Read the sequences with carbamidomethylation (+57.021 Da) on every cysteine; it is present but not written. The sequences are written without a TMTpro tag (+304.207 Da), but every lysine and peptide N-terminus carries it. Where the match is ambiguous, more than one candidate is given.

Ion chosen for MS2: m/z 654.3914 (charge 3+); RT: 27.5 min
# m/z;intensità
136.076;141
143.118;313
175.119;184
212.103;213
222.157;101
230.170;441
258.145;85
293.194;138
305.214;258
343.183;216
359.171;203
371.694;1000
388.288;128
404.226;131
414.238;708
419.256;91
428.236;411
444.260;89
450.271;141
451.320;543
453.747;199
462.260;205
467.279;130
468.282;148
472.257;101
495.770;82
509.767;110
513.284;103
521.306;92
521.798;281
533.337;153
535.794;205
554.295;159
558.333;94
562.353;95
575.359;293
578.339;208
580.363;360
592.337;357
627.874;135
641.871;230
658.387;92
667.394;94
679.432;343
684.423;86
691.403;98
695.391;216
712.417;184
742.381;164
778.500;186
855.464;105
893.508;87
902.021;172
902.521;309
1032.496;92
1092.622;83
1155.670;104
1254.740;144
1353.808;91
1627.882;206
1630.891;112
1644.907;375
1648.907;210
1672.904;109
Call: NRHPNFLVVEK, 99%
Bonds covered: 9 of 10; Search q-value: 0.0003; Precursor neutral mass: 1960.152 Da; Stretches of unproven order: P4-N5
Assigned peaks: 305.214 is cleaved tag | 359.171 is internal PNF | 419.256 is b1 | 451.320 is y1 | 453.747 is b5-17^2+ | 462.260 is b5^2+ | 472.257 is internal PNFL | 535.794 is b6^2+ | 558.333 is b2-17 | 562.353 is y2-18 | 575.359 is b2 | 580.363 is y2 | 592.337 is b7^2+ | 641.871 is b8^2+ | 679.432 is y3 | 684.423 is a3 | 691.403 is b9^2+ | 695.391 is b3-17 | 712.417 is b3 | 778.500 is y4

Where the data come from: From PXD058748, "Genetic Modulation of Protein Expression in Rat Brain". Origin (species): Rattus norvegicus. Recorded for this sample: material: whole brain. Enzymatic digestion was performed using trypsin. Spectra from Orbitrap Fusion, fragmentation method HCD.